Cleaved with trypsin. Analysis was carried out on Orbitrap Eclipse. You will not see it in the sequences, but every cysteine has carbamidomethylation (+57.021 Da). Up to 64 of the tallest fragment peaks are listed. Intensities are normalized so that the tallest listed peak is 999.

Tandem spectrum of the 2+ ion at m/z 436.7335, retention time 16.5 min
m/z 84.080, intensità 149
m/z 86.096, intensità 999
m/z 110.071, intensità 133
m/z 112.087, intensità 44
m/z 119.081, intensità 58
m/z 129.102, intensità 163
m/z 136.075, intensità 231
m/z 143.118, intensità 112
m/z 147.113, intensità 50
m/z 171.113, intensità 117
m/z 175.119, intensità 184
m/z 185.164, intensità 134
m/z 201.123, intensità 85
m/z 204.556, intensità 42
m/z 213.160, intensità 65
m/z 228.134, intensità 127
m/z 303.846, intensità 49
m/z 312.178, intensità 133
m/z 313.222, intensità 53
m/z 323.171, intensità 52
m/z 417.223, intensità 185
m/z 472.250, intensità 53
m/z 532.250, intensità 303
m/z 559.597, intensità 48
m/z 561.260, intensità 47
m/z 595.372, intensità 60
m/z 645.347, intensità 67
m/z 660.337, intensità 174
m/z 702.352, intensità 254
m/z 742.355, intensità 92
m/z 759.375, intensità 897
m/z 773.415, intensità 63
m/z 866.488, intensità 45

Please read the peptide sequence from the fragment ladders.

With a charge of 2+, the precursor at m/z 436.7335 amounts to 871.452 Da as a neutral molecule.

The y series goes from the C-terminus, and its starting value is water plus a proton (19.018):
y1 175.119: +156.101 = R
y3 417.223: +242.104 = a gap, perhaps N + Q
y4 532.250: +115.027 = D
y6 702.352: +170.102 = a gap, perhaps A + V, or G + L/I
y7 759.375: +57.023 = G
Difference between MH+ and the last y ion: 113.08 = L/I

b series, N-terminal end first, starting from the mass of a proton (1.007):
b2 171.113: +170.106 = a gap, perhaps A + V, or G + L/I
b3 228.134: +57.021 = G

Given the precursor mass, the b ion at 228.134 and the y ion at 532.250 break bonds that are 113.08 apart: L/I

What the steps support is LGGLD[242.104 Da]R; they leave the rest open. Mass does not tell L from I, so L stands for either.

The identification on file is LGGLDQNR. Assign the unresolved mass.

QN weighs 242.102, for the gap of 242.104.
Its calculated mass is 871.451 Da, and the precursor gives 871.452.

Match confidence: confident
Fragment annotation: 86.096 immonium L/I, 112.087 immonium R-NH3, 143.118 a2, 171.113 b2, 175.119 y1, 228.134 b3, 323.171 y5++, 417.223 y3, 532.250 y4, 702.352 y6, 742.355 y7-NH3, 759.375 y7